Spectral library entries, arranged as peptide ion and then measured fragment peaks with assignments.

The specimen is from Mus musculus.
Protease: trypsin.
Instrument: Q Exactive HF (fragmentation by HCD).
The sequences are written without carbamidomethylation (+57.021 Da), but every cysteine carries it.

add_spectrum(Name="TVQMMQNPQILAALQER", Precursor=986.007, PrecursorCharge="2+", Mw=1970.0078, mz=np.array([120.081,129.102,130.086,136.076,147.112,173.128,175.118,185.164,201.122,213.158,226.118,228.133,260.105,278.112,311.170,329.180,376.257,377.181,391.145,432.220,460.223,535.262,545.302,616.339,648.347,687.381,800.454,848.459,913.542,977.507,1048.534,1105.560,1138.653,1218.644,1252.692,1363.720,1380.752,1511.789,1594.800,1642.820]), intensity=np.array([134,109,30,189,37,187,166,32,135,34,62,38,151,539,39,445,203,203,107,109,164,72,86,131,63,165,249,111,114,123,72,362,1000,221,313,80,290,141,82,109]), label=["","","","","","a(2)","y(1)","","b(2)","","PQ internal","VQ internal","QM internal","","b(3)-H2O","b(3)","","","QMM internal","y(3)","b(4)","","y(4)","y(5)","","y(6)","y(7)","","y(8)","p-NH3++","","","y(10)","","y(11)","y(12)-NH3","y(12)","y(13)","","y(14)"])
Conf.: 0.99